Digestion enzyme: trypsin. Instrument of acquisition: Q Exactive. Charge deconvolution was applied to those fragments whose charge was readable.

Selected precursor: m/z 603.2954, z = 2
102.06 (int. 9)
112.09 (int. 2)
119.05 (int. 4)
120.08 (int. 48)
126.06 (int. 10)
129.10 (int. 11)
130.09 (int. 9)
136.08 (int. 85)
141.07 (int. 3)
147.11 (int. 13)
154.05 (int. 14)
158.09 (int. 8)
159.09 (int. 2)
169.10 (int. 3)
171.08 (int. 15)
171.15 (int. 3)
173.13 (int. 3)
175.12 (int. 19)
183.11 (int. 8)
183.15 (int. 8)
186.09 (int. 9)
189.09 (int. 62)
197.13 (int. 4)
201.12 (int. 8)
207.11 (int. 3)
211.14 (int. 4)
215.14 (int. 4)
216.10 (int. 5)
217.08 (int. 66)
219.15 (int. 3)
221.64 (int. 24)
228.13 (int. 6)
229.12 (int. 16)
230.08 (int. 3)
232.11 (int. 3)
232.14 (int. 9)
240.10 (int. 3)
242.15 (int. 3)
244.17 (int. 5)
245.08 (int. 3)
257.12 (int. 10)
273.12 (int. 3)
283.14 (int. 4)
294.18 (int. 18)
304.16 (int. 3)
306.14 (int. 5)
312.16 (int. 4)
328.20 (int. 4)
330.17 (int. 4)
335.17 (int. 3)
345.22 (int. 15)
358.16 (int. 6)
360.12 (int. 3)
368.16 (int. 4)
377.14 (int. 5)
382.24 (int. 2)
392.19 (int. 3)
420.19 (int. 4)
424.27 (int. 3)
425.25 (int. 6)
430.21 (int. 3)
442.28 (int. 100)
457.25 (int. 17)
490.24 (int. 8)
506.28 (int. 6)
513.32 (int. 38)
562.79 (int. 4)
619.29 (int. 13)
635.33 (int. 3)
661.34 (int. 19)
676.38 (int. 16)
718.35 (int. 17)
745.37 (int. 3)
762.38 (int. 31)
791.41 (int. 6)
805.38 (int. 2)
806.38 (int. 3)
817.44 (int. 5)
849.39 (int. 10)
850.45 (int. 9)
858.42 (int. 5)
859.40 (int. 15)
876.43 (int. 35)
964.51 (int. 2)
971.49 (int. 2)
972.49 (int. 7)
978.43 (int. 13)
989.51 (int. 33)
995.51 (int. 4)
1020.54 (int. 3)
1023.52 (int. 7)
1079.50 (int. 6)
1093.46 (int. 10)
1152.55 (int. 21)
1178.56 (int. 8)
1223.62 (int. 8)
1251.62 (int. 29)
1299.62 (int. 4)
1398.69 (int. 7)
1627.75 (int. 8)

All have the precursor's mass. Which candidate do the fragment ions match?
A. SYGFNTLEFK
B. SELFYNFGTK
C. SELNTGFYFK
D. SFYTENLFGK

Pick C, SELNTGFYFK. Per candidate, the matched b and y ions number 2 for A, 5 for B, 9 for C and 2 for D.

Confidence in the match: very high, 99%
Fragment matches:
136.08 imm. Y
217.08 b2
189.09 a2
120.08 imm. F
876.43 y7
989.51 y8
762.38 y6
661.34 y5
294.18 y2
457.25 y3
859.40 y7-NH3
147.11 y1
129.10 y1-H2O
130.09 y1-NH3
102.06 imm. E
972.49 y8-NH3
228.13 internal-LN
216.10 internal-NT
306.14 internal-TGF
858.42 y7-H2O
330.17 b3
368.16 internal-GFY
312.16 b3-H2O
420.19 internal-NTGF
273.12 internal-NTG